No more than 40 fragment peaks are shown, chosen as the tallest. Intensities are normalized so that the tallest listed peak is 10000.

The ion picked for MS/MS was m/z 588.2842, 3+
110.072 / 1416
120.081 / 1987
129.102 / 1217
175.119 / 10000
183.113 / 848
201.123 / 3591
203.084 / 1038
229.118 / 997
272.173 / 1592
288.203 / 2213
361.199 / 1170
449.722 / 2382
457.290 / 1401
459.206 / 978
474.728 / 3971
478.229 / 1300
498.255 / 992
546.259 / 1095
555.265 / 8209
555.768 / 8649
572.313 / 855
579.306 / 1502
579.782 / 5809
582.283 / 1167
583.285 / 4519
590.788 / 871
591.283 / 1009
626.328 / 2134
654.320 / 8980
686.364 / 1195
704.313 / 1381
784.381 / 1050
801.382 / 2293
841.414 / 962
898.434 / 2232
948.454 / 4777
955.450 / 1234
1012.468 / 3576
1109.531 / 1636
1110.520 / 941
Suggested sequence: REPAEAPGGGGGTQHWR
Estimated confidence: confident
Mass error: +0.7 ppm
Bond coverage: 11 of 16
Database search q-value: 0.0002
Protein's organism: Rattus norvegicus
Measured neutral mass: 1761.831 Da
Fragment ions: 110.072: H immonium, 175.119: y1, 361.199: y2, 449.722: y8++, 478.229: y9++, 498.255: y3, 546.259: y11-H2O++, 555.265: y11++, 555.768: y11++ isotope, 582.283: precursor-H2O+++, 583.285: b5, 590.788: y12++, 626.328: y4, 654.320: b6, 784.381: y6, 841.414: y7, 898.434: y8, 955.450: y9, 1012.468: y10, 1109.531: y11

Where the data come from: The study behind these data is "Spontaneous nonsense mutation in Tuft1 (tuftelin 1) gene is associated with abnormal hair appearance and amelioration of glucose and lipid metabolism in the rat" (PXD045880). The biological source of the sample is Rattus norvegicus. The sample: strain: BXH6 recombinant inbred; material: liver; genotype: wild type. Proteins were cut into peptides with trypsin. These are HCD spectra acquired on Orbitrap Exploris 480.